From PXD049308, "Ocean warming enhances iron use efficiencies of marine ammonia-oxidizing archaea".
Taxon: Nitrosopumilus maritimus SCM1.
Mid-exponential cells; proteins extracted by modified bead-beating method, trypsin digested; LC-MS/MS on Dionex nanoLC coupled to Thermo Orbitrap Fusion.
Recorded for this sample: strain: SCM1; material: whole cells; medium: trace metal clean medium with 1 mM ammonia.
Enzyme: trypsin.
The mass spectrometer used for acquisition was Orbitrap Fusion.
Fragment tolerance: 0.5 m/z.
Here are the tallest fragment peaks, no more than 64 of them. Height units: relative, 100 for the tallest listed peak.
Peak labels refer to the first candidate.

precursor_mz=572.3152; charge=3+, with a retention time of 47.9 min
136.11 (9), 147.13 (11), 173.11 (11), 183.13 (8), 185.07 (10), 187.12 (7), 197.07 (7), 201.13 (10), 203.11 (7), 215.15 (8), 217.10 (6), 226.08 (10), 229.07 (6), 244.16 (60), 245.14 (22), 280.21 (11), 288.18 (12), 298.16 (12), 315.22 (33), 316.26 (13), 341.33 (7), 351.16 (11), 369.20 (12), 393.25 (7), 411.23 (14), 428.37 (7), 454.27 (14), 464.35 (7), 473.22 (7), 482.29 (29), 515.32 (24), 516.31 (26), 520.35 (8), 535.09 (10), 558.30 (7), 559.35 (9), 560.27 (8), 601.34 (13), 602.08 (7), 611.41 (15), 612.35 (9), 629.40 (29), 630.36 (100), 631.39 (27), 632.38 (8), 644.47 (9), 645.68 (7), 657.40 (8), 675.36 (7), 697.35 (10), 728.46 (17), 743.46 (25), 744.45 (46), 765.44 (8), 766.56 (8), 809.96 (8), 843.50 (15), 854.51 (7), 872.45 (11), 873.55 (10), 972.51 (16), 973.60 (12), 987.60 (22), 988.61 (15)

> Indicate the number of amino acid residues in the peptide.
A total of 16 residues.

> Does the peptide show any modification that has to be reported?
The answer is no.

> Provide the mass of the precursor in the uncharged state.
Neutral mass = 3 × (m/z − 1.00728) = 1713.924 Da.

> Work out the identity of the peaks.
147.13	y1
244.16	y2
315.22	y3
428.37	y4
515.32	y5
630.36	y6
743.46	y7
872.45	y8
987.60	y9
369.20	b4
482.29	b5
629.40	b6
728.46	b7
843.50	b8
972.51	b9
644.47	b12^2
298.16	y3-NH3
411.23	y4-NH3
854.51	y8-H2O
351.16	b4-H2O
464.35	b5-H2O
611.41	b6-H2O
341.33	a4
454.27	a5
631.39	y6 isotope
973.60	b9 isotope
988.61	y9 isotope

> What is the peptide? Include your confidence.
1. APSIIFVDEIDSIAPK: 99%

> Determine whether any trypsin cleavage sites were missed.
Missed cleavages: none.

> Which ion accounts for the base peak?
You are looking at y6 at m/z 630.36, which corresponds to the last 6 residues (DSIAPK), charge 1+.

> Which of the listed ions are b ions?
b4, b5, b6, b7, b8, b9 and b12.

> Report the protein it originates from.
AAA family ATPase, CDC48 subfamily (Nmar_0101, A9A140), residues 270 to 285.